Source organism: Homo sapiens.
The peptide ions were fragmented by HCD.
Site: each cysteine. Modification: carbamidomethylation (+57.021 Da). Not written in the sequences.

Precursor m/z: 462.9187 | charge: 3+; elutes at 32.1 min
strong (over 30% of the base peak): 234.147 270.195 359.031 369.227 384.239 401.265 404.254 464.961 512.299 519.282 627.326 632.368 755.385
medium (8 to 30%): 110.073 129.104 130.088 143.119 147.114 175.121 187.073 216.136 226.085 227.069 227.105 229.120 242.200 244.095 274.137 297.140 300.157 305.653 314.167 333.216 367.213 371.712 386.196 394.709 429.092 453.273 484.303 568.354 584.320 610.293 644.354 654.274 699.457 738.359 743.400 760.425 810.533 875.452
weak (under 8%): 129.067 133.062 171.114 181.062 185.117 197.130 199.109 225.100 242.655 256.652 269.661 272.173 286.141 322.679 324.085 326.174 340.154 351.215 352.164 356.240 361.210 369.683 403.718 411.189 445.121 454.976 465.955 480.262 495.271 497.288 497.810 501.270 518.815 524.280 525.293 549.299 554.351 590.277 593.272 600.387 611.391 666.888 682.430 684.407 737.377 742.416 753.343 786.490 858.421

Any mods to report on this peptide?
None to report.

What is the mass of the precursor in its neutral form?
From (m/z − 1.00728) × 3 we get 1385.734 Da.

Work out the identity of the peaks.
* 147.11 = y1 +K
* 234.15 = y2 +S
* 333.22 = y3 +V
* 404.25 = y4 +A
* 519.28 = y5 +D
* 632.37 = y6 +L
* 760.43 = y7 +Q
* 875.45 = y8 +D
* 270.20 = b2 +RL
* 384.24 = b3 +N
* 512.30 = b4 +Q
* 256.65 = b4++
* 627.33 = b5 +D
* 314.17 = b5++
* 755.39 = b6 +Q
* 129.10 = y1-H2O
* 130.09 = y1-NH3
* 216.14 = y2-H2O
* 501.27 = y5-H2O
* 742.42 = y7-H2O
* 743.40 = y7-NH3
* 371.71 = y7-H2O++
* 858.42 = y8-NH3
* 367.21 = b3-NH3
* 495.27 = b4-NH3
* 305.65 = b5-NH3++
* 737.38 = b6-H2O
* 738.36 = b6-NH3
* 369.68 = b6-NH3++
* 242.20 = a2
* 356.24 = a3
* 484.30 = a4
* 143.12 = int(AV-CO)
* 171.11 = int(AV)
* 187.07 = int(DA)
* 229.12 = int(LD)
* 244.10 = int(QD)
* 286.14 = int(DAV)
* 300.16 = int(LDA)

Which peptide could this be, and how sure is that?
#1 RLNQDQLDAVSK (very strong)